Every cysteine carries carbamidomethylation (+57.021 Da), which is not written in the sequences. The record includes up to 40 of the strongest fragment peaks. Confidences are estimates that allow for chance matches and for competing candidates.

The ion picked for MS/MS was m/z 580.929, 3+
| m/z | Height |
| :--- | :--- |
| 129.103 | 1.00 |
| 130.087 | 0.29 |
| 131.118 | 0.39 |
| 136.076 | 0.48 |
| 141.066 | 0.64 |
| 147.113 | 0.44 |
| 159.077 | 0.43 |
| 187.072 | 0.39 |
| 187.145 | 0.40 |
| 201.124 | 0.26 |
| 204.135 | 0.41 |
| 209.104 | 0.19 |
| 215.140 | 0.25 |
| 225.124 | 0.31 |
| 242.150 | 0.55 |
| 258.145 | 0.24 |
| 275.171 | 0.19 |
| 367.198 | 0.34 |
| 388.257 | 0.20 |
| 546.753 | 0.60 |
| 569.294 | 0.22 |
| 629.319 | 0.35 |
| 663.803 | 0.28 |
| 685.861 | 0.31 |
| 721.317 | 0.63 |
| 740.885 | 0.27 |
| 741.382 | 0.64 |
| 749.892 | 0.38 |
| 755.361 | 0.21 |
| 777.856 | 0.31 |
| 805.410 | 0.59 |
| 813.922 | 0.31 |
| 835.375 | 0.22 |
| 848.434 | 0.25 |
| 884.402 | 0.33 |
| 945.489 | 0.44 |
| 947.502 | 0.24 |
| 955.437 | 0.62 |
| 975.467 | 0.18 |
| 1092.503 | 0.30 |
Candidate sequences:
- ADIDYAHAEADTTYGK | 0.99
Modified residues: none; Molecular formula: C75H109N19O29; Matched intensity: 51%; Bonds covered: 12 of 15; Source protein: Small ribosomal subunit protein uS3 (rpsC, P66552); Position in protein: 179-194; Protein's organism: Staphylococcus aureus
What each peak is: [(129.103, "y1-H2O"), (721.317, "y13 2+"), (955.437, "y9"), (546.753, "y10 2+"), (136.076, "imm(Y)"), (147.113, "y1"), (159.077, "a2"), (204.135, "y2"), (187.072, "b2"), (367.198, "y3"), (884.402, "y8"), (777.856, "y14 2+"), (1092.503, "y10"), (130.087, "y1-NH3"), (663.803, "y12 2+"), (835.375, "y15 2+"), (569.294, "y5"), (755.361, "y7"), (209.104, "AH internal")]

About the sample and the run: This sample is of Staphylococcus aureus origin. The study examines how the atypical small RNA RsaC of Staphylococcus aureus controls the oxidative stress response, manganese import and nutritional immunity. Label-free proteomics compared cytoplasmic proteins of tested strains grown for 6 h in BHI or in manganese-depleted (chelex-treated) BHI with or without added MnCl2. Conditions of this sample: material: cytoplasmic proteins; method: label-free nanoLC-MS/MS. The peptides come from proteins digested with trypsin.